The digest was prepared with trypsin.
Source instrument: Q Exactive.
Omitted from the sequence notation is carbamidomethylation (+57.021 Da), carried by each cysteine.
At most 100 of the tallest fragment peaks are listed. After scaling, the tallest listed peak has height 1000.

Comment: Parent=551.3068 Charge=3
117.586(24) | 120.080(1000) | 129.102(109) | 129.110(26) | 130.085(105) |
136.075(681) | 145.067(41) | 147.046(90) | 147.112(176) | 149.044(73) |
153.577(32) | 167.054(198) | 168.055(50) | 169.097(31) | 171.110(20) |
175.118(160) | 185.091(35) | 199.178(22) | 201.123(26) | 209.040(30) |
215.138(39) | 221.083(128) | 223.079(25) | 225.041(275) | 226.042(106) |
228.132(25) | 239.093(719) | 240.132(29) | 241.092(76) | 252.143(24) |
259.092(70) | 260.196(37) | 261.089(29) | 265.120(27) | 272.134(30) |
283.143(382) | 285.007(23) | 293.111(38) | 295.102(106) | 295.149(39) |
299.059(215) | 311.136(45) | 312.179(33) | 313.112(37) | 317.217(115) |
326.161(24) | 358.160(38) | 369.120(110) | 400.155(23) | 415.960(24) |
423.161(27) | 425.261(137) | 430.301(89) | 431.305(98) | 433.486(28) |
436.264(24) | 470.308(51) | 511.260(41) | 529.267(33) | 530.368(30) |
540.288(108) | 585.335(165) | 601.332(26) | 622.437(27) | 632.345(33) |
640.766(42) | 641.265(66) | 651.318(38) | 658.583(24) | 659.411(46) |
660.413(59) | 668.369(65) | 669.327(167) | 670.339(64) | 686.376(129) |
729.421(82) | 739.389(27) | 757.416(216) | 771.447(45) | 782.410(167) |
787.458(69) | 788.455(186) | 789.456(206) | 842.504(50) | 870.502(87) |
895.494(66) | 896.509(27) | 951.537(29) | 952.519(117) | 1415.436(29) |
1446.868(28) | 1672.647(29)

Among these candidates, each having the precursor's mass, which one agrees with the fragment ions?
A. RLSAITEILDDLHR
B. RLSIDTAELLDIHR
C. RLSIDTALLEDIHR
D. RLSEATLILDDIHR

(C)
b and y ions with a match: 5 for A, 9 for B, 12 for C and 5 for D.

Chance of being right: 99%
Explained peaks: 175.118 = y1; 295.149 = y2-NH3; 312.179 = y2; 326.161 = y5-H2O++; 425.261 = y3; 470.308 = b4; 540.288 = y4; 585.335 = b5; 651.318 = y5-H2O; 668.369 = b6-H2O; 669.327 = y5; 686.376 = b6; 729.421 = a7; 757.416 = b7; 782.410 = y6; 842.504 = a8; 870.502 = b8; 895.494 = y7